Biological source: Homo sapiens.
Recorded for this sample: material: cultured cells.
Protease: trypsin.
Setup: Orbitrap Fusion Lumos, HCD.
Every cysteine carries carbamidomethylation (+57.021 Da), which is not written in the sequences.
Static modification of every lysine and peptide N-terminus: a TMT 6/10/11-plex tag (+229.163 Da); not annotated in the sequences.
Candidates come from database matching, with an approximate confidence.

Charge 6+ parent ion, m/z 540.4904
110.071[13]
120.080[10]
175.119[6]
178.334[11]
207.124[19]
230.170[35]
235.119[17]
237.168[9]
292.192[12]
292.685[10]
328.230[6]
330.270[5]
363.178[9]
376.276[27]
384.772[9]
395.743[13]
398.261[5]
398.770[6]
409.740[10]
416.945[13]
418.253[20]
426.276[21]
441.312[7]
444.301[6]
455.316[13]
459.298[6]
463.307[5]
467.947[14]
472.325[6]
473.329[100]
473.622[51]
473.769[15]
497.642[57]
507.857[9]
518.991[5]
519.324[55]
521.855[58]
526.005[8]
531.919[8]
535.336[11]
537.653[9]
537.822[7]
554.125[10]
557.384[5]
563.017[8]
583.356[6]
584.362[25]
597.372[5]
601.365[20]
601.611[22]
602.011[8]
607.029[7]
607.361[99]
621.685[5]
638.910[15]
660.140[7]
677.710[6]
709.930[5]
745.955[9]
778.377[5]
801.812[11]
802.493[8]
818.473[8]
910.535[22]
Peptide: TLLQKPHVDITDPEKPHQPK
Assignment confidence: 99%
Modifications: only the fixed ones
Molecular formula: C136[13C]16H249N33[15N]4O39
Theoretical neutral mass: 3236.9057 Da
Intensity explained: 69%
Neutral mass: 3236.899 Da
Order taken from the database: T1-L2, Q4-K5, P6-H7, T11-D12, P13-E14, P16-Q18
Assigned peaks:
110.071[13] "imm(H)"
120.080[10] "?"
175.119[6] "?"
178.334[11] "?"
207.124[19] "internal PH-CO"
230.170[35] "intact tag"
235.119[17] "internal PH"
237.168[9] "y2++"
292.192[12] "?"
292.685[10] "y3-NH3++"
328.230[6] "?"
330.270[5] "?"
363.178[9] "internal PHQ"
376.276[27] "y1+"
384.772[9] "?"
395.743[13] "?"
398.261[5] "y6+++"
398.770[6] "?"
409.740[10] "y5-NH3++"
416.945[13] "?"
418.253[20] "y5++"
426.276[21] "b7+++"
441.312[7] "?"
444.301[6] "b2+"
455.316[13] "y2-H2O+"
459.298[6] "b8+++"
463.307[5] "?"
467.947[14] "?"
472.325[6] "?"
473.329[100] "y2+"
473.622[51] "y8+++"
473.769[15] "?"
497.642[57] "b9+++"
507.857[9] "?"
518.991[5] "?"
519.324[55] "?"
521.855[58] "b5++"
526.005[8] "?"
531.919[8] "?"
535.336[11] "b10+++"
537.653[9] "p-NH3^6"
537.822[7] "p-NH3^6 13C"
554.125[10] "?"
557.384[5] "b3+"
563.017[8] "?"
583.356[6] "?"
584.362[25] "y3-NH3+"
597.372[5] "?"
601.365[20] "?"
601.611[22] "?"
602.011[8] "?"
607.029[7] "?"
607.361[99] "b12+++"
621.685[5] "y12+++"
638.910[15] "b7++"
660.140[7] "?"
677.710[6] "?"
709.930[5] "y8++"
745.955[9] "b9++"
778.377[5] "?"
801.812[11] "b15+++"
802.493[8] "b10++"
818.473[8] "y5-NH3+"
910.535[22] "b12++"